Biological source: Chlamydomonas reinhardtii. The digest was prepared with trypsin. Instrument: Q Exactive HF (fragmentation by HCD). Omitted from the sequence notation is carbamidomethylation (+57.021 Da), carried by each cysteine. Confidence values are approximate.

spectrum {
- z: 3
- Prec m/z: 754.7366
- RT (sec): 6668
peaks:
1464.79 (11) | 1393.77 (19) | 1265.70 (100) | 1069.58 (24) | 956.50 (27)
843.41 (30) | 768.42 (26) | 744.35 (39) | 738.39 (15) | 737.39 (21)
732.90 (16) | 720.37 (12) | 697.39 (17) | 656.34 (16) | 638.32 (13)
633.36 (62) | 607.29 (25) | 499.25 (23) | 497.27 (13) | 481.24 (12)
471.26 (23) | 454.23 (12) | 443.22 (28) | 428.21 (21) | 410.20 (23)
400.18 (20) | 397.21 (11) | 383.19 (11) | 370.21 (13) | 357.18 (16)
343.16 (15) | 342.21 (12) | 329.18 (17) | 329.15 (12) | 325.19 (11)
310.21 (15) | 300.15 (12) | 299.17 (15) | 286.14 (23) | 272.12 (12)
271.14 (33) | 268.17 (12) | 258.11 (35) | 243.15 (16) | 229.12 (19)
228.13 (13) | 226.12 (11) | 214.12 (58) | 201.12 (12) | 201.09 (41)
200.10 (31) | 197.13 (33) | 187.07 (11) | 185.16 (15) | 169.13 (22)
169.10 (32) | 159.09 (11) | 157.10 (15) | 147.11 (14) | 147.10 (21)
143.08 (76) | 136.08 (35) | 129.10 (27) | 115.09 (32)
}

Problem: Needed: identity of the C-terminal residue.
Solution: Lysine, K.

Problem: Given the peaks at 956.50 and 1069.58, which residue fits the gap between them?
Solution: The gap equals 113.08 and corresponds to leucine or isoleucine (L/I), which has a residue mass of 113.08.

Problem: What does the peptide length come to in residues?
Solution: Peptide length = 23 residues.

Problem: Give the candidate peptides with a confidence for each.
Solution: AAAEGVEVAAGAPVLLVHCATQK
Conf.: 0.99
Next best: none close

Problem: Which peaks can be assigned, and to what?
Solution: y1+ (147.11), y5+ (607.29), y6+ (744.35), y7+ (843.41), y8+ (956.50), y9+ (1069.58), y11+ (1265.70), y11++ (633.36), y13+ (1393.77), y13++ (697.39), y14+ (1464.79), y14++ (732.90), y15++ (768.42), b2+ (143.08), b3+ (214.12), b4+ (343.16), b6+ (499.25), y1-H2O+ (129.10), b6-H2O+ (481.24), a2+ (115.09), a6+ (471.26), GV internal (157.10), AP internal (169.10), PV-CO internal (169.13), EG internal (187.07), PV internal (197.13), AAG internal (200.10), AE internal (201.09), VE-CO internal (201.12), GAP internal (226.12), VE internal (229.12), AEG internal (258.11), APV internal (268.17), AAGA internal (271.14), AAE internal (272.12), EGV internal (286.14), VAAG internal (299.17), EVA internal (300.15), PVL internal (310.21), GAPV internal (325.19), AAEG internal (329.15), AEGV internal (357.18)

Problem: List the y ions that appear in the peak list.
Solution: y1, y5, y6, y7, y8, y9, y11, y13, y14 and y15.

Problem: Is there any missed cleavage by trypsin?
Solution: It has none.

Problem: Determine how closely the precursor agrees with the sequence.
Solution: The mass error is +1.8 ppm, as the calculated m/z is 754.7352.